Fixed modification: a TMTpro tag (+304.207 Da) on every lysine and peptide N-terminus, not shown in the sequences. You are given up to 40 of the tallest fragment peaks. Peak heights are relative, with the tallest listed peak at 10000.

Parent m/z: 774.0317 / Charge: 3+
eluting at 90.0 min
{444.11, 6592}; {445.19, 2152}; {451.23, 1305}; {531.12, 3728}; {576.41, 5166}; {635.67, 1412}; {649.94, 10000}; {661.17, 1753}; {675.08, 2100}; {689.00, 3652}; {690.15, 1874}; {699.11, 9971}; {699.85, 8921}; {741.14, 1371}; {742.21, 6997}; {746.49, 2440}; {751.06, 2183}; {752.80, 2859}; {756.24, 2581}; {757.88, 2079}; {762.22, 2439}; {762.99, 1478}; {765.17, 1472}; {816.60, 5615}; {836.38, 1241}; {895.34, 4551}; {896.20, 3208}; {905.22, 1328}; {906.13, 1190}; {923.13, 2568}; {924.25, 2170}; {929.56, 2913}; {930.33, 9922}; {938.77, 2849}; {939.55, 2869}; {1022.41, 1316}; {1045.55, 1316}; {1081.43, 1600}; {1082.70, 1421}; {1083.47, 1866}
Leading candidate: QQM[Oxidation]EEQGFVFSGTSPDGR
Chance of being right: 0.90
Alternatives: -
Modified residues: oxidation on M3; Formula: C92[13C]7H151N25[15N]2O35S; Precursor error: -1.3 ppm; Share of listed intensity explained: 39%; Cleavages seen: 6 of 17; Precursor neutral mass: 2319.073 Da; Order not shown by the fragments: Q1-E4, E5-F8, F10-S11, G12-T13, P15-R18
Ion assignments: 444.11 y4 | 445.19 y4 iso1 | 531.12 y5 | 689.00 y7 | 690.15 y7 iso1 | 699.11 b9^2 | 742.21 y14^2 | 816.60 b11^2 | 895.34 b13^2 | 923.13 y9 | 938.77 b14^2 | 1022.41 y10

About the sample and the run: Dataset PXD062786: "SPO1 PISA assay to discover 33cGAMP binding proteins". Taxonomy: Bacillus phage SPO1. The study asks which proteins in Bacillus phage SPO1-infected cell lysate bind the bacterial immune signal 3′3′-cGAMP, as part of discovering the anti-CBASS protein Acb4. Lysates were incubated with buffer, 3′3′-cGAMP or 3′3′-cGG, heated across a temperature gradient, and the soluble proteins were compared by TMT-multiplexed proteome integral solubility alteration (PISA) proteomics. Sample conditions: material: phage-infected cell lysate; extract: soluble protein after heat treatment (PISA); multiplexed conditions: buffer control, 3′3′-cGAMP 200 µM, 3′3′-cGG 200 µM; heat gradient 48–58 °C. Digestion was done with trypsin. MS/MS on Orbitrap Eclipse, fragmentation by CID. Fragment tolerance: 0.5 m/z.